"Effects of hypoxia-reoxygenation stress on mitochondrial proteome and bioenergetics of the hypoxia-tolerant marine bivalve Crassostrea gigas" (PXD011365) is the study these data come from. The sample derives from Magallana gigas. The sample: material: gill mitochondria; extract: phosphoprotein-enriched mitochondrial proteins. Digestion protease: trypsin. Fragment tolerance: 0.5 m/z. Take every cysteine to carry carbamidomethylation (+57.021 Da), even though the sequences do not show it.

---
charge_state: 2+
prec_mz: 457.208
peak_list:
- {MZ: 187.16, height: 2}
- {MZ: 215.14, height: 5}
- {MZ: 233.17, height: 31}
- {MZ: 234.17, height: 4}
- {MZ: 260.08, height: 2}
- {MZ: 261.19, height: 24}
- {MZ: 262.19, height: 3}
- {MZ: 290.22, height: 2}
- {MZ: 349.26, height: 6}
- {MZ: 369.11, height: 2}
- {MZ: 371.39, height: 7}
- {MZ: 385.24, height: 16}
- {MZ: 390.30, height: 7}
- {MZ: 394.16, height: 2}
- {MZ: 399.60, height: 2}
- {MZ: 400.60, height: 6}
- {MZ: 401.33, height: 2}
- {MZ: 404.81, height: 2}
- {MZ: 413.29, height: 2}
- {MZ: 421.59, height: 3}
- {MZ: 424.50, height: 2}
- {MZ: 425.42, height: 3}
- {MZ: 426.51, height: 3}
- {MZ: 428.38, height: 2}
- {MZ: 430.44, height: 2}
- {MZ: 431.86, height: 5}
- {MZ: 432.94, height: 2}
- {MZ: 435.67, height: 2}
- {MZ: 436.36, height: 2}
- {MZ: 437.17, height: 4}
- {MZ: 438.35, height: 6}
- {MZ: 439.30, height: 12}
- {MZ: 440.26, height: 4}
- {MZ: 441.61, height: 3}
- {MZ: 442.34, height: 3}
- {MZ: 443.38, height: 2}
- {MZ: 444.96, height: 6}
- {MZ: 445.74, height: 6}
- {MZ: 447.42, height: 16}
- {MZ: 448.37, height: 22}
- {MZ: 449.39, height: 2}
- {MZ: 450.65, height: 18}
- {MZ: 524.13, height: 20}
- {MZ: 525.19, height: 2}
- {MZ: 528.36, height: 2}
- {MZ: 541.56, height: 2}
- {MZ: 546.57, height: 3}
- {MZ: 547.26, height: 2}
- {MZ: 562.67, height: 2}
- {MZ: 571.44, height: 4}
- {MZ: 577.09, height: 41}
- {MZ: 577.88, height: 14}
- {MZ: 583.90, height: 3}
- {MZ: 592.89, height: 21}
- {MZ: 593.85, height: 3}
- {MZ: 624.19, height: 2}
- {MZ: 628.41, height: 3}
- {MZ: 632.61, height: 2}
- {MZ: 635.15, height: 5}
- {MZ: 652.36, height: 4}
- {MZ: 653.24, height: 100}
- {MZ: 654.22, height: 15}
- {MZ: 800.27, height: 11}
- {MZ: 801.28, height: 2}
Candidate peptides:
1. IFESM(ox)DR (near certain)
Mods: oxidation on M5 | Calculated mass: 912.4011 Da | Share of listed intensity explained: 47% | Order taken from the database: D6-R7
Assignments: {"653.24": "y5+", "233.17": "a2+", "261.19": "b2+", "448.37": "precursor-H2O++", "524.13": "y4+", "654.22": "y5+ 13C", "800.27": "y6+", "390.30": "b3+", "635.15": "y5-H2O+", "437.17": "y3+", "801.28": "y6+ 13C", "525.19": "y4+ 13C", "290.22": "y2+"}